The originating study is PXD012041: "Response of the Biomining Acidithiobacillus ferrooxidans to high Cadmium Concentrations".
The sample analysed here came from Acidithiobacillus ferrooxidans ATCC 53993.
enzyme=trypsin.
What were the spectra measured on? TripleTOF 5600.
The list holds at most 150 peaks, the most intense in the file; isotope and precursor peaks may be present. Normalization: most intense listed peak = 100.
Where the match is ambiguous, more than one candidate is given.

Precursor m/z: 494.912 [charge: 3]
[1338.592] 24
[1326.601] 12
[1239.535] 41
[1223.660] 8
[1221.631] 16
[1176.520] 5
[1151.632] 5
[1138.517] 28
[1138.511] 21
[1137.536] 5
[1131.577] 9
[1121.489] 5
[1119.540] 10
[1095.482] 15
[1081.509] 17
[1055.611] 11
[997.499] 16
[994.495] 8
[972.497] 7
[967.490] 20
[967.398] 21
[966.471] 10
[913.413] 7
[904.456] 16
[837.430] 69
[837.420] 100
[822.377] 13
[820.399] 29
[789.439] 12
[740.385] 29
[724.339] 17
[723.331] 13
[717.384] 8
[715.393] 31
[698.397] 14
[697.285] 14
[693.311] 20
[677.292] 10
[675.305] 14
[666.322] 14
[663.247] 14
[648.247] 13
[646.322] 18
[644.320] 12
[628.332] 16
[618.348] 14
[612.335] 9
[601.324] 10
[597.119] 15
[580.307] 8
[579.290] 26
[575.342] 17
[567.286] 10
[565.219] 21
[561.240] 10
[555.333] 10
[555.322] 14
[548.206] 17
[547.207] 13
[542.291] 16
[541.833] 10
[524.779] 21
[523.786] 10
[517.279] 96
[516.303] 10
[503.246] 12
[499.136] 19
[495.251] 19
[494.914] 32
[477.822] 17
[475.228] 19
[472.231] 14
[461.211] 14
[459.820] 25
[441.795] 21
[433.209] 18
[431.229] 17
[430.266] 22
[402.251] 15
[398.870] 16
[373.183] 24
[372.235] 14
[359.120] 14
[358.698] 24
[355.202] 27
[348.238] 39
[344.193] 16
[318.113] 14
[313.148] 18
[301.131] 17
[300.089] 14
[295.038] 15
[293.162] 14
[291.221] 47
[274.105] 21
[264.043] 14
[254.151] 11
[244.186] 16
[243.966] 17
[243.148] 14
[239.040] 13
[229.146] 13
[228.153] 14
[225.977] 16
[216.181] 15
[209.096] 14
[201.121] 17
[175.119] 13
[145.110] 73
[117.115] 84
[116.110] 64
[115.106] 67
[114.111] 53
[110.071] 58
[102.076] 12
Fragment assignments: [(114.111, "reporter"), (115.106, "reporter"), (116.110, "reporter"), (117.115, "reporter"), (145.110, "cleaved tag"), (216.181, "a1"), (274.105, "int(TGD)"), (291.221, "y1"), (402.251, "b3"), (475.228, "y7-NH3++"), (517.279, "b4"), (561.240, "y9-NH3++"), (579.290, "y3-NH3"), (646.322, "b5"), (666.322, "y4-NH3"), (723.331, "y5-NH3"), (740.385, "y5"), (820.399, "y6-NH3"), (837.420, "y6"), (966.471, "y7"), (1081.509, "y8"), (1121.489, "y9-NH3"), (1138.511, "y9"), (1239.535, "y10")]
Candidates, best first:
- [+144.1021]-VTGDEPGSC[+45.9877]RK[+144.1021] (99%)
Modifications: an iTRAQ 4-plex tag on the N-terminus, methylthio (MMTS) blocking on C9 and an iTRAQ 4-plex tag on K11
Molecular formula: C54[13C]6H103N17[15N]2O20S2
Theoretical neutral mass: 1481.7210 Da
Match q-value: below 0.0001
Order not fixed by the main ion series: G7-R10